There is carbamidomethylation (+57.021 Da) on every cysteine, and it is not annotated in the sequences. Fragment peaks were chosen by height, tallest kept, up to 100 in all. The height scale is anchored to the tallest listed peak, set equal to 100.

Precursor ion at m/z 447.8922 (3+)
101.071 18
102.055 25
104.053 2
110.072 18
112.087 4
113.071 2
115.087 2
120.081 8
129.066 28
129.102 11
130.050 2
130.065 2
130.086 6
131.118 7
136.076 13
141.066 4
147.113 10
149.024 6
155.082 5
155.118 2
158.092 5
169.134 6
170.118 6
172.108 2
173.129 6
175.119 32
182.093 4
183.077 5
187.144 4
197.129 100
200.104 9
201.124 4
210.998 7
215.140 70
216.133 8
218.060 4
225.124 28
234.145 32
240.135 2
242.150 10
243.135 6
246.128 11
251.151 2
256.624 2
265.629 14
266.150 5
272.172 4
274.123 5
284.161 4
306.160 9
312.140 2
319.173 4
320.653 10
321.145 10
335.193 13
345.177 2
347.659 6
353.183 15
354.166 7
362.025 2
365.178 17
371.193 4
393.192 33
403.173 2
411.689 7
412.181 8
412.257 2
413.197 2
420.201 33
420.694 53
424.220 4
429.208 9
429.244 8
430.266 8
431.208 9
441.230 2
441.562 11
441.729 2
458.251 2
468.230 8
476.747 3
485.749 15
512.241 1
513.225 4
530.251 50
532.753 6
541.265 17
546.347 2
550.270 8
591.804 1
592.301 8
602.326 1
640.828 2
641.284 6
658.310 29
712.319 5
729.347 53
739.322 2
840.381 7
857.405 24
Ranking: {"EIELQAQHSMR": "99%"}
PTMs: none
Monoisotopic mass: 1340.6507 Da
Error: +3.0 ppm
Backbone bonds with an ion: 9 of 10
Observed mass: 1340.655 Da
Marked peaks: 175.119 (y1) | 306.160 (y2) | 393.192 (y3) | 530.251 (y4) | 265.629 (y4^2) | 658.310 (y5) | 729.347 (y6) | 365.178 (y6^2) | 857.405 (y7) | 429.208 (y7^2) | 485.749 (y8^2) | 550.270 (y9^2) | 243.135 (b2) | 158.092 (y1-NH3) | 512.241 (y4-H2O) | 513.225 (y4-NH3) | 256.624 (y4-H2O^2) | 641.284 (y5-NH3) | 320.653 (y5-H2O^2) | 321.145 (y5-NH3^2) | 712.319 (y6-NH3) | 840.381 (y7-NH3) | 420.201 (y7-H2O^2) | 420.694 (y7-NH3^2) | 476.747 (y8-H2O^2) | 541.265 (y9-H2O^2) | 225.124 (b2-H2O) | 354.166 (b3-H2O) | 102.055 (a1) | 215.140 (a2) | 172.108 (QA-CO internal) | 200.104 (QA internal) | 242.150 (LQ internal) | 353.183 (ELQ-H2O internal) | 371.193 (ELQ internal) | 101.071 (imm(Q)) | 104.053 (imm(M)) | 110.072 (imm(H)) | 112.087 (imm(R-NH3))

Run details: Sample organism: Homo sapiens. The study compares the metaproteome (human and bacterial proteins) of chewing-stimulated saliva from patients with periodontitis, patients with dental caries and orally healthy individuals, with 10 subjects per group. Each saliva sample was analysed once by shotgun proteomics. Conditions of this sample: material: stimulated saliva; extract: LysC and trypsin digest; method: nano-LC C18 reversed phase, Q Exactive HF, top12 DDA HCD. Ions fragmented via HCD.